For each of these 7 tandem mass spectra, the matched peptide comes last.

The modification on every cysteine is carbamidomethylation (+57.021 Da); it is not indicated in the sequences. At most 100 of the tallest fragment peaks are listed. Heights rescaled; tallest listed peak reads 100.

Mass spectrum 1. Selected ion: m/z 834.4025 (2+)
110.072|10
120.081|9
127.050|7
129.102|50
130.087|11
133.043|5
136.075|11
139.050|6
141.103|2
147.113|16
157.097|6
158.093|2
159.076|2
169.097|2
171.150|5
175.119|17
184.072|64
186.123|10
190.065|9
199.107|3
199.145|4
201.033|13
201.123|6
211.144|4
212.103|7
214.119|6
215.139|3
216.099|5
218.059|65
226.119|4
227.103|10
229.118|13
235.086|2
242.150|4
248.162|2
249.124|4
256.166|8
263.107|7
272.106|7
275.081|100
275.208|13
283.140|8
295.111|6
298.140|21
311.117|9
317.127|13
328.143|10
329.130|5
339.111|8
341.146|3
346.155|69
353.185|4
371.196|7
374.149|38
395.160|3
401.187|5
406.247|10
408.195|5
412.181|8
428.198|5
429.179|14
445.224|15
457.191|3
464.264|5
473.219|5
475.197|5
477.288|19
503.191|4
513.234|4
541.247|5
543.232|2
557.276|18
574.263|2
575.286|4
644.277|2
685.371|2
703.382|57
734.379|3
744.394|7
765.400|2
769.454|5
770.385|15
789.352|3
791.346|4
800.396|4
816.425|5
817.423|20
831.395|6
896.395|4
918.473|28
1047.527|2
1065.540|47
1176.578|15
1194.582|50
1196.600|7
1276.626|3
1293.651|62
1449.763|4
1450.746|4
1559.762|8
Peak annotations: 147.11 is y1; 275.21 is y2; 406.25 is y3; 477.29 is y4; 703.38 is y6; 817.42 is y7; 918.47 is y8; 1065.54 is y9; 1194.58 is y10; 1293.65 is y11; 218.06 is b2; 275.08 is b3; 374.15 is b4; 473.22 is b5; 129.10 is y1-18; 130.09 is y1-17; 685.37 is y6-18; 800.40 is y7-17; 1047.53 is y9-18; 1176.58 is y10-18; 1276.63 is y11-17; 190.07 is a2; 346.16 is a4; 445.22 is a5; 157.10 is int GV; 171.15 is int VV-28; 199.11 is int PE-28; 199.15 is int VV; 201.12 is int VE-28; 212.10 is int NP; 216.10 is int TN; 227.10 is int PE; 229.12 is int VE; 249.12 is int FT; 256.17 is int GVV; 298.14 is int PEA; 317.13 is int CGV; 341.15 is int NPE; 412.18 is int NPEA; 429.18 is int PEAM; 557.28 is int PEAMK; 120.08 is immonium F; 133.04 is immonium C(cam)
Possible peptides: {"GCGVVEFTNPEAMKK via the M+1 peak": 0.99}

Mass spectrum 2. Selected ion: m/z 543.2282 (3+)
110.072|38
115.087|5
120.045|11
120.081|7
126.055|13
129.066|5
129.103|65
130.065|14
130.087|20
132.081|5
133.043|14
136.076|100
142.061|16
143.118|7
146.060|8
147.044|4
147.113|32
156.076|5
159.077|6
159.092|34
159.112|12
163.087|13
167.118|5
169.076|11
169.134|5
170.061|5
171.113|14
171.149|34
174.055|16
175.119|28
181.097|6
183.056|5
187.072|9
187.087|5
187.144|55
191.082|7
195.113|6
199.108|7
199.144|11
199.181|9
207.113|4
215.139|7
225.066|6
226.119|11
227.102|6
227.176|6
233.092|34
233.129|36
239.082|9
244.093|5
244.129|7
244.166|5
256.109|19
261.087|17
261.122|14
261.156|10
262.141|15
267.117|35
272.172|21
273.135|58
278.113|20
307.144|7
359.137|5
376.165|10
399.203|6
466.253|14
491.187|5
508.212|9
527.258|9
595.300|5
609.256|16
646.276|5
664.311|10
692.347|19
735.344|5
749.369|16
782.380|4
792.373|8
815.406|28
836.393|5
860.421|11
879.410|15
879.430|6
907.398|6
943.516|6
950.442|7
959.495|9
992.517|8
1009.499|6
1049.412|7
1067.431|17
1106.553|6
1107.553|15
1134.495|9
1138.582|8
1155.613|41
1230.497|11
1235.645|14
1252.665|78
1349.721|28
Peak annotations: 147.11 is y1; 262.14 is y2; 399.20 is y3; 527.26 is y5; 664.31 is y6; 735.34 is y7; 792.37 is y8; 907.40 is y9; 1067.43 is y10; 1230.50 is y11; 129.10 is y1-18; 130.09 is y1-17; 244.13 is y2-18; 1049.41 is y10-18; 273.14 is a2; 244.09 is int DGA; 110.07 is immonium H; 133.04 is immonium C(cam); 136.08 is immonium Y; 159.09 is immonium W
Possible peptides: {"NWPYCDGAHGAHN[Deamidated]K": 0.98}

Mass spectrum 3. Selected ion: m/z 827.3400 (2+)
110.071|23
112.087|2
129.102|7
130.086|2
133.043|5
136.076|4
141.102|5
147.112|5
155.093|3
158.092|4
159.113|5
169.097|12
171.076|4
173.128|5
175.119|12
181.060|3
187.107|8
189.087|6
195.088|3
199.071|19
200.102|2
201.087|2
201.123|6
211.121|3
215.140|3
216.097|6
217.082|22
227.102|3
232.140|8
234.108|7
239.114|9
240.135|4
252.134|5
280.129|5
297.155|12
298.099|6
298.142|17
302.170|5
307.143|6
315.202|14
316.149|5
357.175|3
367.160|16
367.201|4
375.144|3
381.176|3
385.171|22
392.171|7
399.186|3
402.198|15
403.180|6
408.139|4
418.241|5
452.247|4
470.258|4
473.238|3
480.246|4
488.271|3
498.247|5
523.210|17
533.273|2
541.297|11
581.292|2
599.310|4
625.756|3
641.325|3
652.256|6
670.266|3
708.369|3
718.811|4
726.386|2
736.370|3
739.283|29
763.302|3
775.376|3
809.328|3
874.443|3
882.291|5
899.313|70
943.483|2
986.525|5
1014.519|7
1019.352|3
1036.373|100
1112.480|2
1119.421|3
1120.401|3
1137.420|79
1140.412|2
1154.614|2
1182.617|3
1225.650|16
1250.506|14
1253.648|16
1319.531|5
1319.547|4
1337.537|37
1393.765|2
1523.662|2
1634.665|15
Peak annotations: 175.12 is y1; 232.14 is y2; 392.17 is y3; 523.21 is y4; 652.26 is y5; 739.28 is y6; 899.31 is y7; 1036.37 is y8; 1137.42 is y9; 1250.51 is y10; 625.76 is y10(2+); 1337.54 is y11; 718.81 is y12(2+); 217.08 is b2; 316.15 is b3; 403.18 is b4; 158.09 is y1-17; 375.14 is y3-17; 882.29 is y7-17; 1019.35 is y8-17; 1119.42 is y9-18; 1120.40 is y9-17; 1319.53 is y11-18; 199.07 is b2-18; 298.14 is b3-18; 385.17 is b4-18; 189.09 is a2; 159.11 is int SV-28; 169.10 is int SV-18; 173.13 is int SL-28; 187.11 is int SV; 201.12 is int SL; 215.14 is int LT; 239.11 is int TH; 302.17 is int SLT; 110.07 is immonium H; 112.09 is immonium R-17; 133.04 is immonium C(cam)
Possible peptides: {"ESVSLTHCSEMCGR via the M+1 peak": 0.90}

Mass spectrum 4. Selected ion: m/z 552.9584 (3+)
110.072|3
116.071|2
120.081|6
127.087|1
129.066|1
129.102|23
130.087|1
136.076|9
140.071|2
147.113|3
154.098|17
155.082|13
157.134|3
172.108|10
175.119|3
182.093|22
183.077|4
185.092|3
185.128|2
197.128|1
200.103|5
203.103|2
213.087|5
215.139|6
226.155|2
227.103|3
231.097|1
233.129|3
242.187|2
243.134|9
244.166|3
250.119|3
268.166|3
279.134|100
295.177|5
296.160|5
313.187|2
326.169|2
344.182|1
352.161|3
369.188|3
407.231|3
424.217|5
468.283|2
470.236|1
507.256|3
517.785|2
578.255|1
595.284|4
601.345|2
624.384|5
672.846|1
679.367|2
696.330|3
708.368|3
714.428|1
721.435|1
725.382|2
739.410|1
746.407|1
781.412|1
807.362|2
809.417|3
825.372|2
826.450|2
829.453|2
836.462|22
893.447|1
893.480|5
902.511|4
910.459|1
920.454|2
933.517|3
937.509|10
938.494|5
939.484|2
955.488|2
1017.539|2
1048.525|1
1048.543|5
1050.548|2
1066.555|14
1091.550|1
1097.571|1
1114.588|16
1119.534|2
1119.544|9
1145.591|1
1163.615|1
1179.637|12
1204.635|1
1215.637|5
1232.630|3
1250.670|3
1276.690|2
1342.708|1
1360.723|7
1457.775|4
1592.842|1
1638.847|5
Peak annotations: 279.13 is y2; 407.23 is y3; 746.41 is y6; 902.51 is y7; 1017.54 is y8; 1114.59 is y9; 1215.64 is y10; 672.85 is y11(2+); 1457.78 is y12; 200.10 is b2; 313.19 is b3; 1097.57 is y9-17; 182.09 is b2-18; 183.08 is b2-17; 295.18 is b3-18; 296.16 is b3-17; 424.22 is b4-18; 893.45 is b8-18; 1119.54 is b10-18; 1232.63 is b11-18; 1360.72 is b12-18; 172.11 is a2; 157.13 is int AL-28; 185.09 is int PD-28; 185.13 is int AL; 203.10 is int ET-28; 213.09 is int PD; 215.14 is int LE-28; 226.16 is int KP; 227.10 is int PE; 231.10 is int ET; 242.19 is int IK; 243.13 is int LE; 326.17 is int LET-18; 344.18 is int LET; 369.19 is int PDR; 468.28 is int PEIK; 470.24 is int TPDR; 595.28 is int PDRPE; 708.37 is int PDRPEI; 136.08 is immonium Y
Possible peptides: {"QALETPDRPEIKPY": 0.99}
Cleavage: one end was not made by the enzyme

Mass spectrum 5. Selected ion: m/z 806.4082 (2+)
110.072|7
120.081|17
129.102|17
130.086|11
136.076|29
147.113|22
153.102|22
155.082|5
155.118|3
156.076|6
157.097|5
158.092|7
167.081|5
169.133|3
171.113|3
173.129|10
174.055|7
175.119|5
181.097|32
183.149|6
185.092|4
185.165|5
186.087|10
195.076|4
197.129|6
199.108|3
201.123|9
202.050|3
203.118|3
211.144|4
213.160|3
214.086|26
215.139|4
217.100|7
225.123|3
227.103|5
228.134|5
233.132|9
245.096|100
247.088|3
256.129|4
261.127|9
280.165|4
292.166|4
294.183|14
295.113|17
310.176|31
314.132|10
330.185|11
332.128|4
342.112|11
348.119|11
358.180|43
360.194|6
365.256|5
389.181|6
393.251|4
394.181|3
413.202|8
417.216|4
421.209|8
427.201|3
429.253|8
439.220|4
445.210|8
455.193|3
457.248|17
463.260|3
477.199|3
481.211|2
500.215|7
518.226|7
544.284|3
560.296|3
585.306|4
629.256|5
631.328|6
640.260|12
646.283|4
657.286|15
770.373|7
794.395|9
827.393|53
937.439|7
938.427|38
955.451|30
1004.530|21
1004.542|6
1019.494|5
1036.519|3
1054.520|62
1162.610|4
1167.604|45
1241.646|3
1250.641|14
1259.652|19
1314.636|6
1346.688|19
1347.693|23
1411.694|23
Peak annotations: 147.11 is y1; 310.18 is y2; 439.22 is y3; 657.29 is y4; 770.37 is y5; 827.39 is y6; 955.45 is y7; 1054.52 is y8; 1167.60 is y9; 1314.64 is y10; 1411.69 is y11; 201.12 is b2; 445.21 is b4; 129.10 is y1-18; 130.09 is y1-17; 292.17 is y2-18; 421.21 is y3-18; 640.26 is y4-17; 937.44 is y7-18; 938.43 is y7-17; 1036.52 is y8-18; 1250.64 is y10-64; 1347.69 is y11-64; 280.17 is b3-18; 427.20 is b4-18; 173.13 is a2; 417.22 is a4; 332.13 is int SPM[Oxidation]; 358.18 is int PM[Oxidation]I; 360.19 is int M[Oxidation]IV; 389.18 is int GLW[Dioxidation]; 457.25 is int PM[Oxidation]IV; 518.23 is int GLW[Dioxidation]E; 585.31 is int PM[Oxidation]IVQ; 136.08 is immonium Y
Possible peptides: {"LSPM[Oxidation]IVQGLW[Dioxidation]EYK": 0.90}

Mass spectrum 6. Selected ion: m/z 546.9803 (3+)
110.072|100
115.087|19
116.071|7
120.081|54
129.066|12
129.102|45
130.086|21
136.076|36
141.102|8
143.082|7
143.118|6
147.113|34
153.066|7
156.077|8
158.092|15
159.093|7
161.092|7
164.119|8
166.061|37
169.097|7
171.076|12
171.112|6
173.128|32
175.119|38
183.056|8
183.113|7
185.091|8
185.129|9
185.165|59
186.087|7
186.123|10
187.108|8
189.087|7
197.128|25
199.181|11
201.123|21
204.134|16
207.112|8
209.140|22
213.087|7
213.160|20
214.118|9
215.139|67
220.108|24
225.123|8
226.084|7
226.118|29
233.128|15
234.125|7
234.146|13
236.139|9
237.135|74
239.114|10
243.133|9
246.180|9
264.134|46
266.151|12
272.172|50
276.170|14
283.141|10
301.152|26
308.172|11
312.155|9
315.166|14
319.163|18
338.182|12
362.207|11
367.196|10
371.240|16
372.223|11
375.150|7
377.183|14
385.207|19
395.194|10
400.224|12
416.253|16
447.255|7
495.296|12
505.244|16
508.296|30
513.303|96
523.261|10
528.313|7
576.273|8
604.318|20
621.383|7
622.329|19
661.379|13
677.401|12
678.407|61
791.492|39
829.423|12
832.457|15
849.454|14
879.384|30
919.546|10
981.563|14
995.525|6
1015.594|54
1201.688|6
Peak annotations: 175.12 is y1; 272.17 is y2; 371.24 is y3; 186.12 is y3(2+); 508.30 is y4; 621.38 is y5; 678.41 is y6; 791.49 is y7; 919.55 is y8; 1201.69 is y11; 237.14 is b2; 338.18 is b3; 622.33 is b6; 158.09 is y1-17; 661.38 is y6-17; 604.32 is b6-18; 209.14 is a2; 283.14 is int NAP; 308.17 is int GLH; 315.17 is int TVN; 110.07 is immonium H
Possible peptides: {"VHTVNAPQLGLHVPR via the M+1 peak": 0.99}

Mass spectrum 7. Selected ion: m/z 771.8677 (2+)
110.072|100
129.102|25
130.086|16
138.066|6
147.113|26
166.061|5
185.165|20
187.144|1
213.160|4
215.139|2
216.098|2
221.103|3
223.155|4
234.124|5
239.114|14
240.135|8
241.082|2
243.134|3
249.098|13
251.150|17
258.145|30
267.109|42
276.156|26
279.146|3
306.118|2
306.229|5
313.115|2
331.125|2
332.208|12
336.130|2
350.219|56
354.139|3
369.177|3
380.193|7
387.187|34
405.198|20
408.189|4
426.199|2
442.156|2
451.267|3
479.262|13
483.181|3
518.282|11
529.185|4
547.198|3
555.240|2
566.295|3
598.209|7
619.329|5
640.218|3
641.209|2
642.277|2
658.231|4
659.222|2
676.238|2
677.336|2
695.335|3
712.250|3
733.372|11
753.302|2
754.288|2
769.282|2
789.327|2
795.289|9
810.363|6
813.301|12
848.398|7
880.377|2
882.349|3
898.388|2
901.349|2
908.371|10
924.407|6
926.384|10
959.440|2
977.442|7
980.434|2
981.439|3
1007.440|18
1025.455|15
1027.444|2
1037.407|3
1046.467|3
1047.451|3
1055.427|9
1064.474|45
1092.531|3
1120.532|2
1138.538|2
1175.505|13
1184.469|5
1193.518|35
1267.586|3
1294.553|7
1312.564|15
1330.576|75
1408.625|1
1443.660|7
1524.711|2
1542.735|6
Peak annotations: 147.11 is y1; 276.16 is y2; 405.20 is y3; 518.28 is y4; 619.33 is y5; 733.37 is y6; 848.40 is y7; 977.44 is y8; 1064.47 is y9; 1193.52 is y10; 1330.58 is y11; 1443.66 is y12; 213.16 is b2; 350.22 is b3; 479.26 is b4; 566.30 is b5; 695.34 is b6; 810.36 is b7; 924.41 is b8; 1025.46 is b9; 1138.54 is b10; 1267.59 is b11; 129.10 is y1-18; 130.09 is y1-17; 258.15 is y2-18; 387.19 is y3-18; 959.44 is y8-18; 1046.47 is y9-18; 1047.45 is y9-17; 1175.51 is y10-18; 1312.56 is y11-18; 332.21 is b3-18; 1007.44 is b9-18; 1120.53 is b10-18; 185.17 is a2; 451.27 is a4; 1542.74 is parent; 187.14 is int TI-28; 215.14 is int TI; 216.10 is int NT; 223.16 is int LH-28; 239.11 is int HE-28; 243.13 is int IE; 249.10 is int HE-18; 251.15 is int LH; 267.11 is int HE; 313.12 is int DNT-18; 331.13 is int DNT; 336.13 is int HES-18; 354.14 is int HES; 380.19 is int LHE; 483.18 is int HESE; 110.07 is immonium H
Possible peptides: {"VLHESEDNTIEEK": 0.99}

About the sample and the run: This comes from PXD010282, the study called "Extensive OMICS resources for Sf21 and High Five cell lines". Organisms in this study: Spodoptera frugiperda and Trichoplusia ni. The digestion used trypsin. The software merged each recognised isotope cluster into one peak at charge 1.